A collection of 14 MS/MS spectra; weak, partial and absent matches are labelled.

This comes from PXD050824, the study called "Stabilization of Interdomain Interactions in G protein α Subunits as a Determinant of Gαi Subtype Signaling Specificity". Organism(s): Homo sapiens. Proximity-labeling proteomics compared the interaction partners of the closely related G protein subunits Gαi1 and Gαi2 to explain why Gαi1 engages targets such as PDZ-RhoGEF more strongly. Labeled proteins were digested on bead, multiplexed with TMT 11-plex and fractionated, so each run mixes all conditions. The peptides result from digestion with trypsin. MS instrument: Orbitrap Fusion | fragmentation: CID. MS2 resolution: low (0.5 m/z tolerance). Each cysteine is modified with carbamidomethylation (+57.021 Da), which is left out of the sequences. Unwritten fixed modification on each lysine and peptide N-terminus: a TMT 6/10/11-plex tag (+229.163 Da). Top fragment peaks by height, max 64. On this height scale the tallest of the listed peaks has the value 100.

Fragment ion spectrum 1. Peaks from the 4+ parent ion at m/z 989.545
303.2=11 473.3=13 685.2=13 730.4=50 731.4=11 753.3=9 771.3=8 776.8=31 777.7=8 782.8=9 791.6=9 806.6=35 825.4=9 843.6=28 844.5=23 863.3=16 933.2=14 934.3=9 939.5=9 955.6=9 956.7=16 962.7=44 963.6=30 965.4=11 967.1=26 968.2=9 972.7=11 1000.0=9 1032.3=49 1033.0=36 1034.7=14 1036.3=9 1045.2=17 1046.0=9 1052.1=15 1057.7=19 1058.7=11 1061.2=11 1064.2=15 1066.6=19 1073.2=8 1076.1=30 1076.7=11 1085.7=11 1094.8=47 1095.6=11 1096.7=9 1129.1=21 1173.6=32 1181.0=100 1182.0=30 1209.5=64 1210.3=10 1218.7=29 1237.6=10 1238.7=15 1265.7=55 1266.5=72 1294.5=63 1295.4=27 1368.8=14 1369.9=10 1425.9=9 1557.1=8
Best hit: LKLWPELQDN[Deamidated]GGDYVSAALGPLTTLLEQGLGAR 95%
Calculated mass: 3954.1508 Da; Observed mass: 3954.151 Da
Ion assignments:
ion	m/z
y3	303.2
y5	473.3
y7	730.4
y8	843.6
y9	956.7
y10	1057.7
y13	1368.8
y13 2+	685.2
y14	1425.9
y21 2+	1073.2
b9 2+	791.6
b14 2+	1045.2
b15 2+	1094.8
b17 2+	1173.6
b18 2+	1209.5
b19 2+	1265.7
b20 2+	1294.5
b25 2+	1557.1
y9-NH3	939.5
y21-H2O 2+	1064.2
y7 M+1	731.4
y10 M+1	1058.7
y13 M+1	1369.9

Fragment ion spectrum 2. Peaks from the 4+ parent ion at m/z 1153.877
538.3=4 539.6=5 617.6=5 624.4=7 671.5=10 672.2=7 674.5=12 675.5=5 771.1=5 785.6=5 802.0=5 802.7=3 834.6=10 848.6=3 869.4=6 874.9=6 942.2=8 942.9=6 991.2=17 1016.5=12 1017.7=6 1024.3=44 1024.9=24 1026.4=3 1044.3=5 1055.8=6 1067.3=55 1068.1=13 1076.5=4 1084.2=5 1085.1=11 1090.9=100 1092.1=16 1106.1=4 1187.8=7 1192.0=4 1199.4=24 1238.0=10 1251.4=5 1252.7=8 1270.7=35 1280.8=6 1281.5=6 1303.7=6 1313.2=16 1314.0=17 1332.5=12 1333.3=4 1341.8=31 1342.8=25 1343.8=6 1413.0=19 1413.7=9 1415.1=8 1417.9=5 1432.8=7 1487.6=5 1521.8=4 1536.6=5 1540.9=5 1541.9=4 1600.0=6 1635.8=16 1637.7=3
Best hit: unassigned
Observed mass: 4611.479 Da

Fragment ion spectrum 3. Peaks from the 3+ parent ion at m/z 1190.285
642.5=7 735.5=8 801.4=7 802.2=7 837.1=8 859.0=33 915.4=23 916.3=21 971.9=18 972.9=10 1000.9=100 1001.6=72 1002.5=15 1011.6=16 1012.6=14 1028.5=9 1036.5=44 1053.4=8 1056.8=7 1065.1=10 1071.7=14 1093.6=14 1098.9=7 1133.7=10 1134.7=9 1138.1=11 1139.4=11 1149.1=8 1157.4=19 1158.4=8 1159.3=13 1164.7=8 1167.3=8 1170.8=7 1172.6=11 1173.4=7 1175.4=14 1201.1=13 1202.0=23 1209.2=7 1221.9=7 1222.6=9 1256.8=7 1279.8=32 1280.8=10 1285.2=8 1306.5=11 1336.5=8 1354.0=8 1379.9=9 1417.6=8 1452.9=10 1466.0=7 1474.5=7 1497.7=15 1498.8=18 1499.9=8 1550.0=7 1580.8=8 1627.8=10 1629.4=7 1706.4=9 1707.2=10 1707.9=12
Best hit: LEKEIETYHN[Deamidated]LLEGGQEDFESSGAGK 95%
Calculated mass: 3567.8189 Da; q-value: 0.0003; Observed mass: 3567.833 Da
Ion assignments:
ion	m/z
y6	735.5
y8	1011.6
y13	1497.7
y18 2+	1053.4
y22 2+	1306.5
b5	1071.7
b10 2+	859.0
b13 2+	1036.5
b14 2+	1065.1
b15 2+	1093.6
b18 2+	1279.8
b20 2+	1417.6

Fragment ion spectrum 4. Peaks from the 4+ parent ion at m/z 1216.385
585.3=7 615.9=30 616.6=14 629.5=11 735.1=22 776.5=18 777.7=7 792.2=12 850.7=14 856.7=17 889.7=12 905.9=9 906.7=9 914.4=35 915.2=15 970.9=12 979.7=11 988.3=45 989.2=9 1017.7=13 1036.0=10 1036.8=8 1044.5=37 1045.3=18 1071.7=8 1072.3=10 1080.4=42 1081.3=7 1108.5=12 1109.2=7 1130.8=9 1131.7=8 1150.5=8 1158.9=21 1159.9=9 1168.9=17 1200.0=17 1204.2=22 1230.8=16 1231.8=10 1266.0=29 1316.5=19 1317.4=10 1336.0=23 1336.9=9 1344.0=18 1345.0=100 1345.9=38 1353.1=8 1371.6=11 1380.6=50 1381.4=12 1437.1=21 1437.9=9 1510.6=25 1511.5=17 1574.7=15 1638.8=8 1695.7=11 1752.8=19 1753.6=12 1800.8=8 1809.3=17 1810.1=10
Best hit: unknown
Observed mass: 4861.511 Da

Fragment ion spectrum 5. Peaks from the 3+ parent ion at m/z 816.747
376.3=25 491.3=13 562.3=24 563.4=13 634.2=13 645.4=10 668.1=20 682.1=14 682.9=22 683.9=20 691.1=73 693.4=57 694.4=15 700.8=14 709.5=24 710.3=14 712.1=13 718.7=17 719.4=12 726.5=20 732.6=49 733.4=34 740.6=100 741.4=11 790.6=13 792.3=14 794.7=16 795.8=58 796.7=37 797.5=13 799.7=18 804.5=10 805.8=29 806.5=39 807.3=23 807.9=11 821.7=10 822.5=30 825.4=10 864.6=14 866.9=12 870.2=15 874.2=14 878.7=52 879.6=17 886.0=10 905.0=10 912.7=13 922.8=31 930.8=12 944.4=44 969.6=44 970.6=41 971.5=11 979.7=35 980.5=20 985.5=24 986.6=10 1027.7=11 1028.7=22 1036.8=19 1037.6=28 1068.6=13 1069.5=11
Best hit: LEYNYNSH[Oxidation]NVYIMADK 85%
Calculated mass: 2447.2197 Da; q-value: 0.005; Observed mass: 2447.219 Da
Ion assignments:
ion	m/z
y1	376.3
y2	491.3
y3	562.3
y4	693.4
y5	806.5
y6	969.6
y7	1068.6
y10 2+	712.1
b9 2+	691.1
b10 2+	740.6
b12 2+	878.7
b13 2+	944.4
b14 2+	979.7
y4 M+1	694.4

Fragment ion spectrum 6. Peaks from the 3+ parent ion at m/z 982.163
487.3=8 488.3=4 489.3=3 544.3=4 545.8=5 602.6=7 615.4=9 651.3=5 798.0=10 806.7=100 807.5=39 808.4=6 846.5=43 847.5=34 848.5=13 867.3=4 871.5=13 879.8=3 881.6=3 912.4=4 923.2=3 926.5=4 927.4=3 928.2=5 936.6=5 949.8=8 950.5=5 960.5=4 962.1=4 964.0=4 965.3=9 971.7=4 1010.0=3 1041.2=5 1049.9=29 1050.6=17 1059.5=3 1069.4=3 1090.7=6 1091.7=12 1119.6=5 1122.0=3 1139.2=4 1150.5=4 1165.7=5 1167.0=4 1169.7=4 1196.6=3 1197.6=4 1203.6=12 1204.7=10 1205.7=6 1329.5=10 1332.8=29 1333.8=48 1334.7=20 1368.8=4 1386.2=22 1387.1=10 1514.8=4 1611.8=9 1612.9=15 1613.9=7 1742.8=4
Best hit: YAGEPVPFIEPPESFEFYAQQLR selected as M+1 70%
Observed mass: 2943.467 Da (M+1 peak)
Ion assignments:
ion	m/z
y4	544.3
y5	615.4
y12	1514.8
y13	1611.8
y13 2+	806.7
y17 2+	1049.9
b6	846.5
b9	1203.6
b10	1332.8
b16 2+	1010.0
b15-H2O 2+	936.6
b9 M+1	1204.7

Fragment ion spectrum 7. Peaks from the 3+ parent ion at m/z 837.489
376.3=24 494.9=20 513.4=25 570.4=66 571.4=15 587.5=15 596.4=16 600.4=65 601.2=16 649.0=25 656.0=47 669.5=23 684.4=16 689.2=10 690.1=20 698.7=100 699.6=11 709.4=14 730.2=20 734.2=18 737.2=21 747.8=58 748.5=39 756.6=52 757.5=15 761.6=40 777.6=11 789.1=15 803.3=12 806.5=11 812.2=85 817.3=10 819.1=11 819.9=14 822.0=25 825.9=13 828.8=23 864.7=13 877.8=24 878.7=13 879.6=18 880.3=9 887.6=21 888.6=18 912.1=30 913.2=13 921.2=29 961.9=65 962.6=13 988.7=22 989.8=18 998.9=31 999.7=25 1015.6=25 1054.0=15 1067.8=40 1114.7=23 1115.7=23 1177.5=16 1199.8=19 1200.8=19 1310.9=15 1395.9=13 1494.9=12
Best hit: KISSNPNPVVQMSVGHK selected as M+1 99%
Calculated mass: 2508.4455 Da; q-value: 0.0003; Observed mass: 2509.445 Da (M+1 peak)
Ion assignments:
ion	m/z
y1	376.3
y2	513.4
y3	570.4
y4	669.5
y5	756.6
y6	887.6
y7	1015.6
y8	1114.7
y10	1310.9
y10 2+	656.0
y12 2+	761.6
b1	587.5
b5	988.7
b5 2+	494.9
b7	1199.8
b7 2+	600.4
b8 2+	649.0
b9	1395.9
b9 2+	698.7
b10	1494.9
b10 2+	747.8
b11 2+	812.2
b12 2+	877.8
b13 2+	921.2
b15 2+	998.9
b16 2+	1067.8
b13-H2O 2+	912.1
y16 2+ or b14-H2O 2+	961.9
y3 M+1	571.4
y5 M+1	757.5

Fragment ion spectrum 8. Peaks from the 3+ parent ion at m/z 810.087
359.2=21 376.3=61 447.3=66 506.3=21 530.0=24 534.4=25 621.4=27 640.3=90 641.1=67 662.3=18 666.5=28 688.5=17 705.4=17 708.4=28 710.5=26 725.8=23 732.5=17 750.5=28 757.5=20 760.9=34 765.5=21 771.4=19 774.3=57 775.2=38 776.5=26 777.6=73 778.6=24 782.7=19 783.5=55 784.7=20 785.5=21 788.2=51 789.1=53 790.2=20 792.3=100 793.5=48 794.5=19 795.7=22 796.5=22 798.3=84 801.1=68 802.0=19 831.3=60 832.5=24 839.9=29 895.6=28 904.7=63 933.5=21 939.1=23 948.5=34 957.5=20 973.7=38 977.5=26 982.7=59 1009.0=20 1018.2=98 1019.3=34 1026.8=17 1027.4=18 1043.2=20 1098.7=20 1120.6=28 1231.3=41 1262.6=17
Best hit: N[Deamidated]NVSSVSTTGTATDLESSAK 50%; else NN[Deamidated]VSSVSTTGTATDLESSAK 35%
Same sequence; the site is what is uncertain.
Observed mass: 2427.239 Da
Ion assignments for the first candidate:
ion	m/z
y1	376.3
y2	447.3
y3	534.4
y4	621.4
y5	750.5
y12 2+	705.4
b6	831.3
b9	1120.6
b11 2+	640.3
b13 2+	725.8
b14 2+	783.5
b16 2+	904.7
b19 2+	1027.4
y1-NH3	359.2
b12-H2O 2+	666.5
b14-H2O 2+	774.3
b16-H2O 2+	895.6
b17-H2O 2+	939.1
b18-H2O 2+	982.7
b19-H2O 2+	1018.2
b5 or y5-H2O	732.5
b15 2+ or y15-H2O 2+	839.9
b6 M+1	832.5

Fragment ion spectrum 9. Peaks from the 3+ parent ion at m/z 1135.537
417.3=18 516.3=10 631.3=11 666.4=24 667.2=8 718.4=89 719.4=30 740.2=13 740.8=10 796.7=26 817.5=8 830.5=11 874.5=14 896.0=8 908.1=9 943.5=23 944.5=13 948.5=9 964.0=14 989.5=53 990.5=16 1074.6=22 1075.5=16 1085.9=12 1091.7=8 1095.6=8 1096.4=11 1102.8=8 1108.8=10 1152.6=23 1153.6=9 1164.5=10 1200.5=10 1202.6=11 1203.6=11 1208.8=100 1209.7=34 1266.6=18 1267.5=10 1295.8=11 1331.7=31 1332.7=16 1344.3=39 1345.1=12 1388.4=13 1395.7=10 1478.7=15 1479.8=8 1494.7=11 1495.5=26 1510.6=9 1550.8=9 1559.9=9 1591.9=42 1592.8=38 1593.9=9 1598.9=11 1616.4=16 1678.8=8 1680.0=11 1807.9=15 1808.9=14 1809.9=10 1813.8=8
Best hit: VIGESDIMQEFLSESDENYN[Deamidated]GVSDVELR 98%
Calculated mass: 3403.5816 Da; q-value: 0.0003; Observed mass: 3403.589 Da
Ion assignments:
ion	m/z
y3	417.3
y4	516.3
y5	631.3
y6	718.4
y7	817.5
y8	874.5
y9	989.5
y10	1152.6
y11	1266.6
y12	1395.7
y13	1510.6
y16	1813.8
y17 2+	964.0
b6	830.5
b7	943.5
b8	1074.6
b9	1202.6
b10	1331.7
b11	1478.7
b12	1591.9
b13	1678.8
b14	1807.9
b15 2+	948.5
b19 2+	1208.8
b22 2+	1344.3
b25 2+	1494.7
y6 M+1	719.4
b7 M+1	944.5
y9 M+1	990.5
b8 M+1	1075.5
y10 M+1	1153.6
y11 M+1	1267.5
b10 M+1	1332.7
b11 M+1	1479.8
b12 M+1	1592.8
b14 M+1	1808.9

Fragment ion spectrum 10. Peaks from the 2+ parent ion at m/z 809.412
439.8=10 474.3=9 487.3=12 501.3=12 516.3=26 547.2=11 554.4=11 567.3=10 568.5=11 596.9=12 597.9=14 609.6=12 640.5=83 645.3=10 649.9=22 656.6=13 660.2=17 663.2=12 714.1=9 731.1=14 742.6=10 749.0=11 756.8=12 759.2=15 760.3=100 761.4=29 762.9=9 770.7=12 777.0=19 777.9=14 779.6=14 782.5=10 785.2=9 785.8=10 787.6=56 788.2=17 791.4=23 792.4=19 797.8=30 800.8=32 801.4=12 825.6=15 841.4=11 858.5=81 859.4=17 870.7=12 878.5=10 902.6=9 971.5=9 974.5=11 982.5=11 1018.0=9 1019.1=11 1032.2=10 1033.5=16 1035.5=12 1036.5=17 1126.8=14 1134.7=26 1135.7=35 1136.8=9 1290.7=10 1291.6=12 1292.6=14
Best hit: unassigned
Observed mass: 1616.809 Da

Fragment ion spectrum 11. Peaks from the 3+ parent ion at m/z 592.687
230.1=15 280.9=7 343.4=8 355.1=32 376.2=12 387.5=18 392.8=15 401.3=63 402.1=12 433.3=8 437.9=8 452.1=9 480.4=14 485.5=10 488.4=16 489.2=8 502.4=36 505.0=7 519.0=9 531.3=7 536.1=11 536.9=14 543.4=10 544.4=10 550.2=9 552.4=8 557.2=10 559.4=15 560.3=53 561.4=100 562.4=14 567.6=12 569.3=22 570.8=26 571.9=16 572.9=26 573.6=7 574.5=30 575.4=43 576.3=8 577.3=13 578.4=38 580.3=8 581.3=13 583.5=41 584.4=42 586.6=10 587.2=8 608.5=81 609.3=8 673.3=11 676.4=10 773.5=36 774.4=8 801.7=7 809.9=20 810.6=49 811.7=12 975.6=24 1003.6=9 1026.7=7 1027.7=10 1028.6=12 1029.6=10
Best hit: KVDTTPN[Deamidated]QGK 99%
Calculated mass: 1775.0397 Da; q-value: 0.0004; Observed mass: 1775.039 Da
Ion assignments:
ion	m/z
y1	376.2
y2	433.3
y3	561.4
y4	676.4
y5 2+	387.5
y6 2+	437.9
y7	975.6
y7 2+	488.4
b3	801.7
b3 2+	401.3
b4 2+	452.1
b5	1003.6
b5 2+	502.4
b7 2+	608.5
y3-H2O	543.4
a1	559.4
y5 or a3	773.5
y3 M+1	562.4

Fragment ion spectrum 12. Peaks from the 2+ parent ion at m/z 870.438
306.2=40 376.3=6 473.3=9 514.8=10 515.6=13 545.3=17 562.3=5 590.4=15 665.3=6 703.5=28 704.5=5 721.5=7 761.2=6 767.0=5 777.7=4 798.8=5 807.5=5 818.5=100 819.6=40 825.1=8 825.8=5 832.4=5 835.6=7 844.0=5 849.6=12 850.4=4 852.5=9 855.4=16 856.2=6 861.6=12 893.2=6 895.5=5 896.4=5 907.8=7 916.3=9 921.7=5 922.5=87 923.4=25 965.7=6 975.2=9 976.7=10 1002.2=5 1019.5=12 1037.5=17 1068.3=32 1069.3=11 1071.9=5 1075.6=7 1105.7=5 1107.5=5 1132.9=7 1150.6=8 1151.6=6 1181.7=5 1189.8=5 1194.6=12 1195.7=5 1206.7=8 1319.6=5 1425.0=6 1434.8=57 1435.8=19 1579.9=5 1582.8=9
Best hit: SCILN[Deamidated]GTVMLDMR 99%
Calculated mass: 1738.8619 Da; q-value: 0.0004; Observed mass: 1738.861 Da
Ion assignments:
ion	m/z
y2	306.2
y5	665.3
y8	922.5
y9	1037.5
y10	1150.6
b3	590.4
b4	703.5
b5	818.5
b7	976.7
b8	1075.6
b9	1206.7
b10	1319.6
b11	1434.8
y9-H2O	1019.5
a3	562.3
p-H2O 2+	861.6
b4 M+1	704.5
b5 M+1	819.6
y8 M+1	923.4
y10 M+1	1151.6
b11 M+1	1435.8

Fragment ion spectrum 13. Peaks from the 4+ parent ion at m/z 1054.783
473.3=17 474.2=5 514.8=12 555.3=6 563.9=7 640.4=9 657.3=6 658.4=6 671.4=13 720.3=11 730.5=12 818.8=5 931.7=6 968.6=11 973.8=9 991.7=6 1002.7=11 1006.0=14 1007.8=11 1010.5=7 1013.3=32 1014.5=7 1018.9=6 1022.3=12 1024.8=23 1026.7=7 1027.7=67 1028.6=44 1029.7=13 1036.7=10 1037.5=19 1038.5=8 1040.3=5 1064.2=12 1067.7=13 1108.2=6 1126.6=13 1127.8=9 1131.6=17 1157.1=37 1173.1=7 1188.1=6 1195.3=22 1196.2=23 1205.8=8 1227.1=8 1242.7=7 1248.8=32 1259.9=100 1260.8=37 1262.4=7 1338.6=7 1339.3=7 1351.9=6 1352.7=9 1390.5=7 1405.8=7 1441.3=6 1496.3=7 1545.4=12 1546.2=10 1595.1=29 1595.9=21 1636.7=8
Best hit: SENENQEQIEESKEQQEPSSGGSVVPTVQEPK selected as M+1 20%; else SENEN[Deamidated]QEQIEESKEQQEPSSGGSVVPTVQEPK 20%; else SEN[Deamidated]ENQEQIEESKEQQEPSSGGSVVPTVQEPK 20%; else SENENQEQ[Deamidated]IEESKEQQEPSSGGSVVPTVQEPK 10%
Observed mass: 4215.103 Da (M+1 peak)
Ion assignments for the first candidate:
ion	m/z
y2	473.3
y4	730.5
y7	1027.7
y8	1126.6
y8 2+	563.9
b6	931.7
b13 2+	1002.7
b16 2+	1195.3
b17 2+	1259.9
b24 2+	1545.4
b25 2+	1595.1
y7-NH3	1010.5
y11-NH3	1352.7
b4-H2O	671.4
y2 M+1	474.2
y7 M+1	1028.6
y8 M+1	1127.8

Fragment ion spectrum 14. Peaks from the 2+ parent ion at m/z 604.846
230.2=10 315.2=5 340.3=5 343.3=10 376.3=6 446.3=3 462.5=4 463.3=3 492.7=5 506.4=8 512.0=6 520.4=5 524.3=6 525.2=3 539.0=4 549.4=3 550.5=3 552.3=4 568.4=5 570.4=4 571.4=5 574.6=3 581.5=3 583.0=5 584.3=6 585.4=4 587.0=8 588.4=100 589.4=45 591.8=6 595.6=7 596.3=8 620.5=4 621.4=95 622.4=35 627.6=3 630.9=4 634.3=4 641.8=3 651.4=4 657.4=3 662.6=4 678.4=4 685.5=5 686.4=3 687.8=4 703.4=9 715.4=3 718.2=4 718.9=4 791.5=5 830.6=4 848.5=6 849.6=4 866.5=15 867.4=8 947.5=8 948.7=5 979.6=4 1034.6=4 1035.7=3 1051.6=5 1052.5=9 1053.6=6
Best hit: IYN[Deamidated]GIGVSR 99%
Calculated mass: 1207.6764 Da; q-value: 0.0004; Observed mass: 1207.677 Da
Ion assignments:
ion	m/z
y6	588.4
y7	703.4
y8	866.5
b1	343.3
b2	506.4
b3	621.4
b4	678.4
b5	791.5
b7	947.5
b8	1034.6
y6-H2O	570.4
y6-NH3	571.4
b6-H2O	830.6
a1	315.2
y6 M+1	589.4
b3 M+1	622.4
y8 M+1	867.4
b7 M+1	948.7
b8 M+1	1035.7